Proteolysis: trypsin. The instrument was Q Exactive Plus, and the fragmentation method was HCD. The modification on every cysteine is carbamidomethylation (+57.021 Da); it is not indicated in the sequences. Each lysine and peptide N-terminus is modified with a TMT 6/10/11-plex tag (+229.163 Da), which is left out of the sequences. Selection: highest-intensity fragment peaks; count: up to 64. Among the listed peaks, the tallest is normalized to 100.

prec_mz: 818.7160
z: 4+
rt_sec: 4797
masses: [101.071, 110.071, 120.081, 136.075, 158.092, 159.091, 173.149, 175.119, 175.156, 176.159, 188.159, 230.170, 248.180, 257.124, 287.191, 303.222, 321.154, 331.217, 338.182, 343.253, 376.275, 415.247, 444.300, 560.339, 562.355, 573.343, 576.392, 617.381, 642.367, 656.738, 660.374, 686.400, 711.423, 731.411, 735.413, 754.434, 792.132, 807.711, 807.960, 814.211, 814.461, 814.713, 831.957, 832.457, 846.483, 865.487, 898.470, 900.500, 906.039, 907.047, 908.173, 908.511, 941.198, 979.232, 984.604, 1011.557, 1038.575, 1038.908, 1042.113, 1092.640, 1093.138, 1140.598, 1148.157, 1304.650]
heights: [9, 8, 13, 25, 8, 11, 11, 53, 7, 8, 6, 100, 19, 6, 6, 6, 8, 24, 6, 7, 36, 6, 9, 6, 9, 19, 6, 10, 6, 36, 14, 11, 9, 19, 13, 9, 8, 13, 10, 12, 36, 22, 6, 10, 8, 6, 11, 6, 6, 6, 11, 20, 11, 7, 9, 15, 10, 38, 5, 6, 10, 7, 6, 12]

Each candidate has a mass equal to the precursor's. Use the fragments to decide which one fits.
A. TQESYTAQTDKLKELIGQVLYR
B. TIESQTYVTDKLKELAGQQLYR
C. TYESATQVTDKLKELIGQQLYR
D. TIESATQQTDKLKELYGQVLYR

The answer is D.

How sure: 99%
Annotation: {"Q immonium": 101.07, "Y immonium": 136.08, "y1-NH3": 158.09, "y1": 175.12, "tag ion": 230.17, "int. QQ": 257.12, "a1": 303.22, "y2-NH3": 321.15, "b1": 331.22, "y2": 338.18, "b2": 444.30, "b3": 573.34, "b4-H2O": 642.37, "y12^3": 656.74, "b4": 660.37, "b13^3": 711.42, "b5": 731.41, "y6": 735.41, "b14^3": 754.43, "b15^3": 792.13, "precursor-H2O^4": 814.21, "precursor-NH3^4": 814.46, "precursor-NH3^4+i": 814.71, "b6": 832.46, "b16^3": 846.48, "b17^3": 865.49, "y7": 898.47, "y19^3": 900.50, "b18^3": 908.17, "b18^3+i": 908.51, "b19^3": 941.20, "y12^2": 984.60, "y8": 1011.56, "y13^2": 1042.11, "y14^2": 1092.64, "y14^2+i": 1093.14, "y9": 1140.60, "y15-NH3^2": 1148.16, "b10": 1304.65}